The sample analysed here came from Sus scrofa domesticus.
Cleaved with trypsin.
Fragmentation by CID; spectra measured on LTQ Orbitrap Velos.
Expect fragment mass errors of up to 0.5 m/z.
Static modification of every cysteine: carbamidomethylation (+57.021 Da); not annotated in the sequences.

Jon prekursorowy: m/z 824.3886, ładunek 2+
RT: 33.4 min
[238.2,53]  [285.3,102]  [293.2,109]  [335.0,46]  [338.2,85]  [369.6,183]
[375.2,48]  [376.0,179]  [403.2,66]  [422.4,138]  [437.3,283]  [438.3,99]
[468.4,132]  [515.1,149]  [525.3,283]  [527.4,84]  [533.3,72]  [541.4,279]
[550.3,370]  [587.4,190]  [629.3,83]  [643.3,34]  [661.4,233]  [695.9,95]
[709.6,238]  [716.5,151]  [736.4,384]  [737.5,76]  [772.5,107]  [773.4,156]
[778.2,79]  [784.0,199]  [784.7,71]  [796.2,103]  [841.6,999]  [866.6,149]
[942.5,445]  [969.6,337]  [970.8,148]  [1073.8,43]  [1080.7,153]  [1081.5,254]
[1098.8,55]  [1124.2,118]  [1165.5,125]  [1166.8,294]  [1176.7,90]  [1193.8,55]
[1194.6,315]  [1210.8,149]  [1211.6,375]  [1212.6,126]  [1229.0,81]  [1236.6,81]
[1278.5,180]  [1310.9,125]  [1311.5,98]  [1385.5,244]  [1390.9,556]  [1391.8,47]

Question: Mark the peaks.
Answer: 338.2 = y2 +YR, 437.3 = y3 +V, 784.7 = y6 +PHI, 841.6 = y7 +G, 969.6 = y8 +Q, 1098.8 = y9 +E, 1390.9 = y11 +YE, 695.9 = y11++, 1211.6 = b10, 1310.9 = b11 +V, 403.2 = b3-H2O, 533.3 = b4-NH3, 661.4 = b5-H2O, 1193.8 = b10-H2O, 1194.6 = b10-NH3, 550.3 = b4 or y4, 1080.7 = y9-H2O or b9-H2O, 1081.5 = b9-NH3 or y9-NH3, 438.3 = y3 13C, 970.8 = y8 13C, 1212.6 = b10 13C, 1391.8 = y11 13C

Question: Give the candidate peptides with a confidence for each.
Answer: EQYEEQGPHIVYR
Match probability: 99%
Other contenders: n/a

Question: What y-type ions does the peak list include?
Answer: y2, y3, y6, y7, y8, y9 and y11.

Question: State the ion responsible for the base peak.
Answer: At m/z 841.6: y7, corresponding to the last 7 residues (GPHIVYR), charge 1+.

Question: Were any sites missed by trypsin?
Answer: It has none.

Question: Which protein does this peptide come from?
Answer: Actin like 9 (ACTL9, A0A4X1VLN3), residues 401 to 413.